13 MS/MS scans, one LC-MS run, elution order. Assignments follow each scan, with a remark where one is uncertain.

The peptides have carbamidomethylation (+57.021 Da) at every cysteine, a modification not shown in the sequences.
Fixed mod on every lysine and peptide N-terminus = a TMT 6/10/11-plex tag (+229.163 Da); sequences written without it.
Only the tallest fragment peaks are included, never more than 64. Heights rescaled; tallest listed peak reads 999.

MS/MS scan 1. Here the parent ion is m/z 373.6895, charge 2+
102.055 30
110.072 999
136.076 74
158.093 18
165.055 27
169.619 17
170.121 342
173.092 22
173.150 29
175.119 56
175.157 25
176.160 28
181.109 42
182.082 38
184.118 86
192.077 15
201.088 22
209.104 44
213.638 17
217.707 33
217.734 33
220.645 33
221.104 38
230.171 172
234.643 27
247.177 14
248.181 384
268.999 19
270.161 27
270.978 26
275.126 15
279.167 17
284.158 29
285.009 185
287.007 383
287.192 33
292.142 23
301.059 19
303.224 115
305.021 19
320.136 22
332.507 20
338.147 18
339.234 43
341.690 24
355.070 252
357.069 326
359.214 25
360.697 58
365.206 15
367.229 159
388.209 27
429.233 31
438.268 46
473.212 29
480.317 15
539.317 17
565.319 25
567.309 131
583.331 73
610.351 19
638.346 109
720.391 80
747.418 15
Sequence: unassigned
Precursor neutral mass: 745.364 Da

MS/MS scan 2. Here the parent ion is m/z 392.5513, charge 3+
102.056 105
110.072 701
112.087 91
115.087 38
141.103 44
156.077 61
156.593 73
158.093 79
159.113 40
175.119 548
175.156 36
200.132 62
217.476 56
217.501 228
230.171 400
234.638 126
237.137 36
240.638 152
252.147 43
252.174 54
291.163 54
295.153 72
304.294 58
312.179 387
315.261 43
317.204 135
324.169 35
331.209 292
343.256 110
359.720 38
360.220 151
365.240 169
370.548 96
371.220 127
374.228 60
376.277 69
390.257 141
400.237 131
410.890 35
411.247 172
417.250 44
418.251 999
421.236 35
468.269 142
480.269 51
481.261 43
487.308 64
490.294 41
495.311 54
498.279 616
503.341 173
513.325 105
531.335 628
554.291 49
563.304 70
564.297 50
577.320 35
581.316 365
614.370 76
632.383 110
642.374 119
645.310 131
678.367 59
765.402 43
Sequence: unassigned
Precursor neutral mass: 1174.632 Da

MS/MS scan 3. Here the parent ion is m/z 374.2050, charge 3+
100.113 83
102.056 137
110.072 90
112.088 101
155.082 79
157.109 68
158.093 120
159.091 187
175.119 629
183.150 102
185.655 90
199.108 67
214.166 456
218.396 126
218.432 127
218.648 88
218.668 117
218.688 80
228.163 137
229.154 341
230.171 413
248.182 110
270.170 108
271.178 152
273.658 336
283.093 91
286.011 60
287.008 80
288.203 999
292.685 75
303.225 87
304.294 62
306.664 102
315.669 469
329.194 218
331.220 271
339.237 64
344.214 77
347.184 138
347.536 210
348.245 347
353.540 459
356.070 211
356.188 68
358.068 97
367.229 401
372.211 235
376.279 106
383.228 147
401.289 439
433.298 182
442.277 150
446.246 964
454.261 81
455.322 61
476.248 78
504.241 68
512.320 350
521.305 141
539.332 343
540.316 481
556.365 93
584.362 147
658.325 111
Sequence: no reliable match
Precursor neutral mass: 1119.593 Da

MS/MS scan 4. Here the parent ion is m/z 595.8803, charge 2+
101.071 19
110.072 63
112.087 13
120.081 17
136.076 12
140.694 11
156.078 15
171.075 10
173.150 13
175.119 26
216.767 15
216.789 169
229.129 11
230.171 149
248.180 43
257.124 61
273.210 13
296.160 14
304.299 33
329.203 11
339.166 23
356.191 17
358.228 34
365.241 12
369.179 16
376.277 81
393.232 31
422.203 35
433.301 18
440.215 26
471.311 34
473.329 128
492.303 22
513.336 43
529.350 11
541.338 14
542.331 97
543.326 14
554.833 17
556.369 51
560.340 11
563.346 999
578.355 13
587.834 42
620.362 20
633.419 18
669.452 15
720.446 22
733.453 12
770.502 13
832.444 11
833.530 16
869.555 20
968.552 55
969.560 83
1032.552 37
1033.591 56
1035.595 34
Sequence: QLSSLGK
Posterior probability: 0.55
Alternatives: QLGSLSK (0.05)
Precursor neutral mass: 1189.746 Da
Matched peaks (best match): 230.171 [tag ion] | 376.277 [y1] | 358.228 [b1] | 471.311 [b2] | 720.446 [y5] | 101.071 [Imm-Q] | 633.419 [y4] | 433.301 [y2] | 833.530 [y6] | 529.350 [y3-17]

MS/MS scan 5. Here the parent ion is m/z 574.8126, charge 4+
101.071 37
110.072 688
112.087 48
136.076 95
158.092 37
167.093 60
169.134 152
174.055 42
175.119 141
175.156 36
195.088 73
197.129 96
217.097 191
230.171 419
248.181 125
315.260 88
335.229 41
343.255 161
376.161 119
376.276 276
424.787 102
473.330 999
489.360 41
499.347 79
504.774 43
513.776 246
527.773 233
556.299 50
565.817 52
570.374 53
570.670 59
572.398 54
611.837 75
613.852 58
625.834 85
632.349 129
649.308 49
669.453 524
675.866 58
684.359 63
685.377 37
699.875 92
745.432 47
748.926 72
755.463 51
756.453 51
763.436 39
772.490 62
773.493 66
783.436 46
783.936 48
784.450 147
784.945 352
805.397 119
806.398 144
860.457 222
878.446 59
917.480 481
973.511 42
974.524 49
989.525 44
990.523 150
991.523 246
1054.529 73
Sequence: no confident match
Precursor neutral mass: 2295.221 Da
Some peaks fit a peptide that may have been co-isolated: ISSDLDGHPVPK (3+), giving 376.276 [y1] | 473.330 [y2] | 572.398 [y3] | 632.349 [b4] | 669.453 [y4] | 745.432 [b5] | 860.457 [b6] | 917.480 [b7]

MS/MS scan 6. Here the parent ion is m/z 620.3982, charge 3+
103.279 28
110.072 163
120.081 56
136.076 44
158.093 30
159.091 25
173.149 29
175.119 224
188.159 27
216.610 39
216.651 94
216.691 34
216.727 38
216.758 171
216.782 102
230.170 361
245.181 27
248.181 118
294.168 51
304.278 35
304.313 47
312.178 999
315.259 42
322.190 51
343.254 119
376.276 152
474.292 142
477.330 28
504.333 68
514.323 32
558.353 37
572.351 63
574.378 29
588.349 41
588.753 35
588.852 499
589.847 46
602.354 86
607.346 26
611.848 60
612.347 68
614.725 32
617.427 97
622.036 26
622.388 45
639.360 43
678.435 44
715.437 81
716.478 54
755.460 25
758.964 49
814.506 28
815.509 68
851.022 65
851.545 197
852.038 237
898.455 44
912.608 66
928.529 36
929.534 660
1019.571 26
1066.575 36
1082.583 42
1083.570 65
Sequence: ICSKPVVLQK
Posterior probability: 0.80
Precursor neutral mass: 1858.173 Da
Matched peaks: 230.170 [tag ion] | 376.276 [y1] | 474.292 [b4^2] | 343.254 [b1] | 617.427 [y3] | 504.333 [y2] | 912.608 [y6] | 572.351 [b6^2] | 716.478 [y4] | 758.964 [y9^2] | 678.435 [b8^2] | 315.259 [a1] | 614.725 [prec-17^3]

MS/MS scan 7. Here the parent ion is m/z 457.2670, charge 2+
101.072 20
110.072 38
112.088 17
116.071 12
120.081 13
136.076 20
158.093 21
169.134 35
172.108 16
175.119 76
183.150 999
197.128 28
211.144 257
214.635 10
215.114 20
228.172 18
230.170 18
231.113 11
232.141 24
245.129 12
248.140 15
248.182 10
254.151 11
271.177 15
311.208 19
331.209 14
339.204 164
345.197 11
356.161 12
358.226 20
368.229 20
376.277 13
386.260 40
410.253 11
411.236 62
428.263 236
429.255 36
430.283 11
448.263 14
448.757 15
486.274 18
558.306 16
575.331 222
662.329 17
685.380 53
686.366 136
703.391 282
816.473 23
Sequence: unassigned
Precursor neutral mass: 912.519 Da

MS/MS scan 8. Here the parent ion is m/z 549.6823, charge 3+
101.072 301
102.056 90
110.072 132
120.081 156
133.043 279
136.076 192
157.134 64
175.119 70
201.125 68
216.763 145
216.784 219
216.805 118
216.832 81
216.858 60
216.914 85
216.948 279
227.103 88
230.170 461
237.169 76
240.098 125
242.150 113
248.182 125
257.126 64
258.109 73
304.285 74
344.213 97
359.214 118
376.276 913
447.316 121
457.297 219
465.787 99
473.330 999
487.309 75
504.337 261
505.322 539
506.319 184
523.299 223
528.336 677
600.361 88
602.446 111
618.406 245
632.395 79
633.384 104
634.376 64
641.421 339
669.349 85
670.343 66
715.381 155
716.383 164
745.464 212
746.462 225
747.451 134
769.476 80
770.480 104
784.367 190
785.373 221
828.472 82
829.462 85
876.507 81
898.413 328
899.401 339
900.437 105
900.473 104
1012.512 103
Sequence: ELKAEIEK
Posterior probability: 0.85
Modifications: only the fixed ones; Molecular formula: C66[13C]12H134N13[15N]3O21; Precursor neutral mass: 1646.025 Da; Residues the ladder does not order: L2-A4
Matched peaks: 376.276 [y1] | 505.322 [y2] | 230.170 [tag ion] | 618.406 [y3] | 506.319 [b5-18^2] | 747.451 [y4] | 359.214 [b1] | 102.056 [Imm-E] | 487.309 [y2-18]

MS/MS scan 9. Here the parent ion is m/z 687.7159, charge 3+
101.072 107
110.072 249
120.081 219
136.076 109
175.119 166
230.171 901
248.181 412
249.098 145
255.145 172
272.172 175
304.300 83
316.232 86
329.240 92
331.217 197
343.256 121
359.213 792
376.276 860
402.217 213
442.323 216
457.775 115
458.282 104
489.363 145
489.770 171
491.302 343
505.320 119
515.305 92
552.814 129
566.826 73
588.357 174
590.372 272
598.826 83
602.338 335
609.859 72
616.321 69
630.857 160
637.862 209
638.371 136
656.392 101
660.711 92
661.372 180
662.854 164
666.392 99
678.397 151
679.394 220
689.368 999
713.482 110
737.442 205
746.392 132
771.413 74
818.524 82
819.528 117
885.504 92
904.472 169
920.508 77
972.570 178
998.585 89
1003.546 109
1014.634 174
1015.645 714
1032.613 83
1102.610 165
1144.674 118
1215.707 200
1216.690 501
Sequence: none found
Precursor neutral mass: 2060.126 Da

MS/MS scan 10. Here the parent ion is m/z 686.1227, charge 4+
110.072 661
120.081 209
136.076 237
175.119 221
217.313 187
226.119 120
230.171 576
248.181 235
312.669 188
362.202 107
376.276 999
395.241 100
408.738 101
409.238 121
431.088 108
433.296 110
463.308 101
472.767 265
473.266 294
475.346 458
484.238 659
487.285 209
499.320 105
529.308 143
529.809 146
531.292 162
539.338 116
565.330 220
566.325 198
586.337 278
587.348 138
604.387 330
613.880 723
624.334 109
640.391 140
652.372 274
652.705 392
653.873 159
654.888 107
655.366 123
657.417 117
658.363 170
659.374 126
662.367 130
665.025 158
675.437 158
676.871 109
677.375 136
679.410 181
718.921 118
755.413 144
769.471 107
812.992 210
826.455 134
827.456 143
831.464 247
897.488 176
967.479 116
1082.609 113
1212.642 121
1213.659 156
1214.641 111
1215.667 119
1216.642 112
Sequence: none found
Precursor neutral mass: 2740.462 Da

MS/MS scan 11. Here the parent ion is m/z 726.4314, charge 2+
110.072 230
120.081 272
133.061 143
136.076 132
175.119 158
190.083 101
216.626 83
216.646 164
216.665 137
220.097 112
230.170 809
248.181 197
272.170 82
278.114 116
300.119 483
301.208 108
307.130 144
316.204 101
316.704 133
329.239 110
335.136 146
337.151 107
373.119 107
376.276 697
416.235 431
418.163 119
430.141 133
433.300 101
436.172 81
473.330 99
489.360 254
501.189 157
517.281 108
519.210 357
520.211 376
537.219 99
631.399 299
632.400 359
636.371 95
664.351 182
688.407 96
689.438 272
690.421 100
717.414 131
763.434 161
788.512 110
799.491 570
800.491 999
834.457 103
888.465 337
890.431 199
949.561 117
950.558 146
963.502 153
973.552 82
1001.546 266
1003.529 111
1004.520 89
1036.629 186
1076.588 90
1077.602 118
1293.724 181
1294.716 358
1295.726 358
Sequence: unassigned
Precursor neutral mass: 1450.848 Da

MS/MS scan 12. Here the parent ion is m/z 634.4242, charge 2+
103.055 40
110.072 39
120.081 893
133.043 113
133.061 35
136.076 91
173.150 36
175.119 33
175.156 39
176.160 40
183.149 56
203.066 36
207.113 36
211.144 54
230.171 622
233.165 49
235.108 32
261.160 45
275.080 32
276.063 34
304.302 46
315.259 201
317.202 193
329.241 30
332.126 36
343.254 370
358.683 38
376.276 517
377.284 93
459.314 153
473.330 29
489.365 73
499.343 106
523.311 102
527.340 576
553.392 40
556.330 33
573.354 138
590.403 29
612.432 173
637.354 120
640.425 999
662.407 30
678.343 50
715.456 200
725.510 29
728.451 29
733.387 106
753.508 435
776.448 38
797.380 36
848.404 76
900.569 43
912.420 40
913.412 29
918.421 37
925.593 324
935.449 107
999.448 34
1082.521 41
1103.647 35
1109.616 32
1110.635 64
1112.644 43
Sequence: unassigned
Precursor neutral mass: 1266.834 Da

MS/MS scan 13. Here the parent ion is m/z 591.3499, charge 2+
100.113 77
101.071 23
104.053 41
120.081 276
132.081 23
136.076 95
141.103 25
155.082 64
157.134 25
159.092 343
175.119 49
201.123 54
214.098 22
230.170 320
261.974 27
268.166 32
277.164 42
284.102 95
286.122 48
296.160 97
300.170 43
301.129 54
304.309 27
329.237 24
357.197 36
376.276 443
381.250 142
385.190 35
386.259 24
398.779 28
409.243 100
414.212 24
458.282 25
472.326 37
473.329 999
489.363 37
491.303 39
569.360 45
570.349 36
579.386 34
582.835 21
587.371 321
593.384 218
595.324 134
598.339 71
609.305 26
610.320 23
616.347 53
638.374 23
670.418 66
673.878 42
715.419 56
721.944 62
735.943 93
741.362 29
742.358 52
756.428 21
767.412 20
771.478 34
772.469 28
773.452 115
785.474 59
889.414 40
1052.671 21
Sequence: unknown
Precursor neutral mass: 1180.685 Da

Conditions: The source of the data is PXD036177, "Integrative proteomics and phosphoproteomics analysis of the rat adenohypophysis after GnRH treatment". The sample analysed here came from Rattus norvegicus. Conditions of this sample: material: adenohypophysis; multiplexed conditions: negative control and GnRH (gonadorelin) treated. The proteins underwent trypsin digestion. These are HCD spectra acquired on Q Exactive HF.